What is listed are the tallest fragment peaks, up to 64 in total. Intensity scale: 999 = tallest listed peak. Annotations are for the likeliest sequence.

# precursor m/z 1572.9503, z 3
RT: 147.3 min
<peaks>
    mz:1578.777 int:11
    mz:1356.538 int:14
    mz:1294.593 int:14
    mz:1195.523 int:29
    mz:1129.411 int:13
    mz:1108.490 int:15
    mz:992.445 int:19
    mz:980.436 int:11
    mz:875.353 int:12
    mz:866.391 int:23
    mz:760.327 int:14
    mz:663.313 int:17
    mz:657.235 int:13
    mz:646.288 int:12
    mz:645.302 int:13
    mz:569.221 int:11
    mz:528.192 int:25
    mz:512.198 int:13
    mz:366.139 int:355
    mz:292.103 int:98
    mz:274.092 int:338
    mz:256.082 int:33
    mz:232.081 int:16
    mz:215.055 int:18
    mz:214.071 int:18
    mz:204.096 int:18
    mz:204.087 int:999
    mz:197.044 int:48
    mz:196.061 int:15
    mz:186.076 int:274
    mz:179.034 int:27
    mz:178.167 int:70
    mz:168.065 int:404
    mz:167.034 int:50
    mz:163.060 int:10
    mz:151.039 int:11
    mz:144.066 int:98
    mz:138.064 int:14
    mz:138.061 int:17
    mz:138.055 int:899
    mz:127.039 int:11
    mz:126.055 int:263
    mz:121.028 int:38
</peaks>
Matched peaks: no assignments
Peptide: unidentified
Neutral mass: 4715.829 Da

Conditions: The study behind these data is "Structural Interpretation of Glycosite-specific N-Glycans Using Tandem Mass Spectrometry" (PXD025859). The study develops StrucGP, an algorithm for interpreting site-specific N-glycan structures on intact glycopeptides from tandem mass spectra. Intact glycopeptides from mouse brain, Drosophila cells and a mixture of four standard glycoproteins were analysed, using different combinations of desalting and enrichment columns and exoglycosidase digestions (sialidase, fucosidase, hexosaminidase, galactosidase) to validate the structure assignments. Proteolysis: trypsin. Acquisition details: instrument Orbitrap Fusion Lumos, fragmentation HCD.